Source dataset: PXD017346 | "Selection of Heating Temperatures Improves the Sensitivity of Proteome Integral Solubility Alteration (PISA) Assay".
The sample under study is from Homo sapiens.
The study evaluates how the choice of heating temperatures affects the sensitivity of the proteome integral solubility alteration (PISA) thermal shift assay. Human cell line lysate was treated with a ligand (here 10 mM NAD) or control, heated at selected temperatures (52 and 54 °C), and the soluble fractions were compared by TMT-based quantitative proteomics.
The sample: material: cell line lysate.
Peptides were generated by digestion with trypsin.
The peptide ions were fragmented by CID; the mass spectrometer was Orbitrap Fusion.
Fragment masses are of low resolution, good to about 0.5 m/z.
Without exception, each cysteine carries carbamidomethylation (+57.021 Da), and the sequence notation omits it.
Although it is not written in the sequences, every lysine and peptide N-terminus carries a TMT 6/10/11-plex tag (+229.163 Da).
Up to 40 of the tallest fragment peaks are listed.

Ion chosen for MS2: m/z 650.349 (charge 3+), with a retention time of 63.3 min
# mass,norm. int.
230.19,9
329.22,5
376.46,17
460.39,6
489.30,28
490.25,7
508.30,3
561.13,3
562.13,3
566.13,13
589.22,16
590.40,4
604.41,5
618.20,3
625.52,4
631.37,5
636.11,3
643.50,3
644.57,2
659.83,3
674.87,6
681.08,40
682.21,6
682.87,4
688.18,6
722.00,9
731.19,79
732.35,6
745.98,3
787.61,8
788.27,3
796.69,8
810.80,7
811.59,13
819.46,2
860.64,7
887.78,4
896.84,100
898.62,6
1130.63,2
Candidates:
1. VMEVMPLMYDLK and a sodium ion in place of a proton (+21.982 Da), position not fixed by the fragments | strong, 90%
Source protein: Pyruvate dehydrogenase phosphatase regulatory subunit, mitochondrial (PDPR, Q8NCN5)
Protein's organism: Homo sapiens
Neutral mass: 1948.025 Da
Interpreted peaks:
ion	m/z
b1	329.22
y1	376.46
b2	460.39
y2	489.30
y2 isotope	490.25
y6-18^2	508.30
y7^2	566.13
b3	589.22
b3 isotope	590.40
y8^2	631.37
y9^2	681.08
b4	688.18
b10-18^2	722.00
b10^2	731.19
b11^2	787.61
y11^2	810.80
b5	819.46
y7	1130.63